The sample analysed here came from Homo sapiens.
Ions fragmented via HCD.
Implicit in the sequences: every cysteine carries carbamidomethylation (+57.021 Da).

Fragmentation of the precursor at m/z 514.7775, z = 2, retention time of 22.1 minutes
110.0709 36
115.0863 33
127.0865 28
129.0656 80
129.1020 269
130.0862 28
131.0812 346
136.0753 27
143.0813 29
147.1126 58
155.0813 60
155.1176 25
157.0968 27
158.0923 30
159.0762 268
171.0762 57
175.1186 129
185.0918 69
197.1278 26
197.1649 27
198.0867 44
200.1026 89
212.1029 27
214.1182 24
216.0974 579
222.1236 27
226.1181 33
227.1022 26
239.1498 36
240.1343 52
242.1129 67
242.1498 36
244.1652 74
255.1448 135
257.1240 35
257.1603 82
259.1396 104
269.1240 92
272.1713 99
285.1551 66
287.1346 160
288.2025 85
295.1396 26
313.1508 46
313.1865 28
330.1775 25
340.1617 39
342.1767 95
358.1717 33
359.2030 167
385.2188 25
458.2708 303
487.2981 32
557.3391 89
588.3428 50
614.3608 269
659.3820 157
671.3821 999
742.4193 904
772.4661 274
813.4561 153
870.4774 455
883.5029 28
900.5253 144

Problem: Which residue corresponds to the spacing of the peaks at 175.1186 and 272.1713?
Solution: Spacing 97.0527 -> proline (P), residue mass 97.0528.

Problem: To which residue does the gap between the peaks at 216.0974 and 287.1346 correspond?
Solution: The gap is 71.0372, which matches alanine (A), residue mass 71.0371.

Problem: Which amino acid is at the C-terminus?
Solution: R (arginine).

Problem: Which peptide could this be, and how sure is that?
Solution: SAGAAGGVVSPR [99%]

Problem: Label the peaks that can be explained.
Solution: y1 175.1186 | y2 272.1713 | y3 359.2030 | y4 458.2708 | y5 557.3391 | y6 614.3608 | y7 671.3821 | y8 742.4193 | y9 813.4561 | y10 870.4774 | b2 159.0762 | b3 216.0974 | b4 287.1346 | b5 358.1717 | y1-NH3 158.0923 | y2-NH3 255.1448 | y3-NH3 342.1767 | b3-H2O 198.0867 | b4-H2O 269.1240 | b5-H2O 340.1617 | a2 131.0812 | a4 259.1396 | a5 330.1775 | internal AA-CO 115.0863 | internal AG 129.0656 | internal GV-CO 129.1020 | internal AA 143.0813 | internal GV 157.0968 | internal SP 185.0918 | internal AGA 200.1026 | internal GGV 214.1182 | internal GAAG 257.1240 | internal AGGV 285.1551 | internal GGVV 313.1865

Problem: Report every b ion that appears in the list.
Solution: b2, b3, b4 and b5.

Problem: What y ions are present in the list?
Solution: y1, y2, y3, y4, y5, y6, y7, y8, y9 and y10.

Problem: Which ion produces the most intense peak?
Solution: m/z 671.3821, ion y7, the last 7 residues (GGVVSPR), charge 1+.